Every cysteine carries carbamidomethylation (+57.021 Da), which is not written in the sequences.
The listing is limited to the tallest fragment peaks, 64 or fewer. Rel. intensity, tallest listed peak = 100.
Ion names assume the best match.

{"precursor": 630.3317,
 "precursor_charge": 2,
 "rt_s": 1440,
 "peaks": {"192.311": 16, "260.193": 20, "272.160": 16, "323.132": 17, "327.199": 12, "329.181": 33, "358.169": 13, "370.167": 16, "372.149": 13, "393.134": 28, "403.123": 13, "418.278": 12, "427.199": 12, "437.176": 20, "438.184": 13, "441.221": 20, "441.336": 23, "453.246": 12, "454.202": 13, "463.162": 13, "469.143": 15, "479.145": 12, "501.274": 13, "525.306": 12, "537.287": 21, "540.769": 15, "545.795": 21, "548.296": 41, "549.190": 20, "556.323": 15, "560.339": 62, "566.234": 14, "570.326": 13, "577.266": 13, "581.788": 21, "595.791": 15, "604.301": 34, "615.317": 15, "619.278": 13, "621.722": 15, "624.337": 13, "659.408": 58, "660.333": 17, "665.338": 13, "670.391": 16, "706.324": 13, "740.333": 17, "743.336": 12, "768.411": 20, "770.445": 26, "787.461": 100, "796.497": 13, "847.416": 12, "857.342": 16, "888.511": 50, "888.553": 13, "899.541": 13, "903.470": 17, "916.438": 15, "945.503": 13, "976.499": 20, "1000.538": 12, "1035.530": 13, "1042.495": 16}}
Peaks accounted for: 787.46 [y7] | 560.34 [y5] | 659.41 [y6] | 888.51 [y8] | 329.18 [internal-TQV] | 770.45 [y7-NH3] | 260.19 [y2] | 272.16 [y5-NH3^2] | 372.15 [b3] | 358.17 [internal-QTQ] | 327.20 [internal-QVV]
Best match: ENQTQVVSNLK - 99%
Mods: none | Precursor mass error: -2.3 ppm | Matched intensity: 32% | Cleavages seen: 5 of 10 | Observed mass: 1258.649 Da | Residues whose order the peaks leave open: E1-Q3, V7-N9, L10-K11

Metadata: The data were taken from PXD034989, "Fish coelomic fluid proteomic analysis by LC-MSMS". Digest: trypsin. MS/MS acquired on timsTOF Pro.